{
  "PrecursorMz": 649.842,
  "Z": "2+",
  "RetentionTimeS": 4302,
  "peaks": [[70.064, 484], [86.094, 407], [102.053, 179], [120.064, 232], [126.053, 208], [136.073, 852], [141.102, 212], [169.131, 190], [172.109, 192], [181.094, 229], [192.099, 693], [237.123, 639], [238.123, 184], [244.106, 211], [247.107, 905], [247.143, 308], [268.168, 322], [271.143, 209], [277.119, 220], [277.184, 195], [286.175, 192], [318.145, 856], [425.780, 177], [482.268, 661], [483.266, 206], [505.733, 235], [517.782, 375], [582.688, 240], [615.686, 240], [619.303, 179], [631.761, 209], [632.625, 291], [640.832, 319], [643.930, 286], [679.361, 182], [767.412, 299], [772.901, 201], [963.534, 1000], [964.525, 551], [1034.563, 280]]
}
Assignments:
m/z 70.064: P immonium
m/z 86.094: L/I immonium
m/z 136.073: Y immonium
m/z 237.123: a2
m/z 244.106: int GW
m/z 247.107: b2-H2O
m/z 268.168: int APV
m/z 318.145: b3-H2O
m/z 482.268: y8++
m/z 517.782: y9++
m/z 640.832: prec-H2O++
m/z 767.412: y6
m/z 963.534: y8
m/z 1034.563: y9
Candidates: {"YTAPVLYGWTK": 0.90}
Modified residues: none
Formula: C64H91N13O16
Protein match: CBS domain-containing protein (HFX_0995, I3R3A3)
Stretches of unproven order: Y1-T2, P4-V5, L6-K11

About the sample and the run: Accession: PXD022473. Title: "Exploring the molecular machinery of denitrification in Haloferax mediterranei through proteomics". Species: Haloferax mediterranei ATCC 33500. Experimental condition: strain: R-4 (ATCC 33500); material: membrane fraction (detergent micelles); genotype: wild type; treatment: anaerobic with 50 mM nitrate (denitrifying); time: 6 days anaerobic incubation; medium: 20% salt water with 0.5% yeast extract; extract: Triton X-100 solubilised membrane proteins; method: reversed-phase peptide LC, positive ESI QTOF, Auto MS/MS. Protease for the digest: trypsin. Acquired with CID fragmentation.